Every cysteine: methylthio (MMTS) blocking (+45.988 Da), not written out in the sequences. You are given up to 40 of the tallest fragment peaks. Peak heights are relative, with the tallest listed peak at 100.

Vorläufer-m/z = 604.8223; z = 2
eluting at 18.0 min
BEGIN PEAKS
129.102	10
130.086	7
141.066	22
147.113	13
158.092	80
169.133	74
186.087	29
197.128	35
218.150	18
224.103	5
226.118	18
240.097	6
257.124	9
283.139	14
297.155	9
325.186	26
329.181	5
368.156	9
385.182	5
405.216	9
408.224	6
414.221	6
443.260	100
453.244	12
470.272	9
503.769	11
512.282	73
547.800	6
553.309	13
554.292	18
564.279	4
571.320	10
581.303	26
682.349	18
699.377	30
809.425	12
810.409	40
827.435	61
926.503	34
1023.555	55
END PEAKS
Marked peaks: 129.10: y1-H2O, 130.09: y1-NH3, 147.11: y1, 158.09: a2, 169.13: internal-PV-CO, 186.09: b2, 197.13: internal-PV, 218.15: y2, 226.12: internal-QP, 257.12: internal-QQ, 283.14: b3, 297.16: internal-PQA, 325.19: internal-PVQ, 329.18: y3-NH3, 385.18: internal-QQQ, 414.22: y7²⁺, 443.26: y4, 453.24: internal-PVQQ, 503.77: y9-NH3²⁺, 512.28: y9²⁺, 547.80: y10²⁺, 554.29: y5-NH3, 571.32: y5, 581.30: internal-PVQQQ, 682.35: y6-NH3, 699.38: y6, 810.41: y7-NH3, 827.44: y7, 926.50: y8, 1023.56: y9
Sequence: NAPVQQQPQAK, 99%
Precursor error: -0.7 ppm
Intensity explained: 90%
Backbone bonds with an ion: 9 of 10
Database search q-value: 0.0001
Measured neutral mass: 1207.630 Da

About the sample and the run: Derived from Marchantia polymorpha. The protease used was trypsin. Instrument and fragmentation method: Orbitrap Exploris 480, HCD.